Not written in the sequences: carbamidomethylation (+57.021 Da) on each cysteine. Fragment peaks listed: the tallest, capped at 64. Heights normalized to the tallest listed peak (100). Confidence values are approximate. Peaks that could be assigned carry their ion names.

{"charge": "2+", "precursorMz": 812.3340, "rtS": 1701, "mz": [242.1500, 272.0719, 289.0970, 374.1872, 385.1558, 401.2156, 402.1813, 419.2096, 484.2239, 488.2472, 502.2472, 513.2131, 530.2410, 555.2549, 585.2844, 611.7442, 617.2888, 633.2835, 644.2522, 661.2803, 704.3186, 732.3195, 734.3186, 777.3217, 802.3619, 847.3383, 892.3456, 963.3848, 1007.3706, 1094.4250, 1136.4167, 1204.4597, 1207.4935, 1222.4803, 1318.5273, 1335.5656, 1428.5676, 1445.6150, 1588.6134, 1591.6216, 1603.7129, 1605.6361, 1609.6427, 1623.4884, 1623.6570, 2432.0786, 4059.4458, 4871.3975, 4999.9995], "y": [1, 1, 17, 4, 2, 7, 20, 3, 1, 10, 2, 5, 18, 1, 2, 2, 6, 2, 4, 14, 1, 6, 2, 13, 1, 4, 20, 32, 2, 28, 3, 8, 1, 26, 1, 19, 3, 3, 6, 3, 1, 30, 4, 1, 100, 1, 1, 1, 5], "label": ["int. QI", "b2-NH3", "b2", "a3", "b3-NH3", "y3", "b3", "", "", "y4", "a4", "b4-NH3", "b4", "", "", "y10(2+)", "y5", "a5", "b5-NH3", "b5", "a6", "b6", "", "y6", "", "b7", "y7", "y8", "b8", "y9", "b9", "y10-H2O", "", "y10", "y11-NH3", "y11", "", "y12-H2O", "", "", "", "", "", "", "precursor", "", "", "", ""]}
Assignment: CQIQMADCESPER (99%)
Molecular formula: C62H102N20O25S3; Error: +2.9 ppm; Matched intensity: 85%; Bonds covered: 9 of 12

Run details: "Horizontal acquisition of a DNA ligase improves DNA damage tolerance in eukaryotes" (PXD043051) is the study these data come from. The material is from Adineta vaga. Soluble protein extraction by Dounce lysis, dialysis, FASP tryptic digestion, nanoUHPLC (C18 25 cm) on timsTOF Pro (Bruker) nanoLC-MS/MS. Proteins were cut into peptides with trypsin. Instrument for these spectra: timsTOF Pro.